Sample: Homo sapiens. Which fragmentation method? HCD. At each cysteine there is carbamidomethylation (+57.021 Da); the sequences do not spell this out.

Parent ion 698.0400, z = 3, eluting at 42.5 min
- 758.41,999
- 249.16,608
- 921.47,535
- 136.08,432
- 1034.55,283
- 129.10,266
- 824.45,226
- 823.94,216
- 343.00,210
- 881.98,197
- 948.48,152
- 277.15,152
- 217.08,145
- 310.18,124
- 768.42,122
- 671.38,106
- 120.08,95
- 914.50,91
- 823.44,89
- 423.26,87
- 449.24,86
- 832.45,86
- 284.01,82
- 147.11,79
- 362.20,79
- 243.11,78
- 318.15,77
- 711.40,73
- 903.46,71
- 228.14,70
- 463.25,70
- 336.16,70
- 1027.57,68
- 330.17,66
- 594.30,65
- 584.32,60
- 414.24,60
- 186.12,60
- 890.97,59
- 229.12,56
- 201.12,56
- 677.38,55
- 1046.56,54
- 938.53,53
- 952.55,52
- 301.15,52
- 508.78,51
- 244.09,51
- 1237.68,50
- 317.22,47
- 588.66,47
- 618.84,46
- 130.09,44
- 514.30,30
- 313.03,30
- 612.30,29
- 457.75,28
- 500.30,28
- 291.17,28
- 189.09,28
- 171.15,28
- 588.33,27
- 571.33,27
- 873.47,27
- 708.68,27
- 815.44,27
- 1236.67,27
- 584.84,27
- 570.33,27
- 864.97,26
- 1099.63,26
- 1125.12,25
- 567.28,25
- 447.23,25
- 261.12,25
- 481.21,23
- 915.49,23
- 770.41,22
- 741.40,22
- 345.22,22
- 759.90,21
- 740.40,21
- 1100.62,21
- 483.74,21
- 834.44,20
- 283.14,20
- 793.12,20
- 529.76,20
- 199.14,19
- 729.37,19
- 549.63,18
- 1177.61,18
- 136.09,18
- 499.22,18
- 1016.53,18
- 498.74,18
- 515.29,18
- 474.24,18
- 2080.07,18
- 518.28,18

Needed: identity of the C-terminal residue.
Lysine, i.e. K.

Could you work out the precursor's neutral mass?
2091.098 Da, found by subtracting 1.00728 from the m/z and multiplying the difference by 3.

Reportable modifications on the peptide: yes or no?
No.

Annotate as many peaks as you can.
ion	m/z
F immonium	120.08
y1-18	129.10
y1-17	130.09
y1	147.11
a2	189.09
b2	217.08
y3	291.17
b3	330.17
y4	362.20
y5	463.25
y16^3	588.33
y16^3 M+1	588.66
y11^2	618.84
y7	677.38
y13^2	711.40
y14-17^2	759.90
y14^2	768.42
b14^2	815.44
y15-18^2	823.44
y15-17^2	823.94
y8	824.45
y15^2	832.45
y16-17^2	873.47
y16^2	881.98
b17-17^2	921.47
y17^2	938.53
y9	952.55
parent^2	1046.56
y11	1236.67

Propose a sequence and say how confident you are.
SEIVQNGKHFKFTITAGSK
P(correct): 0.90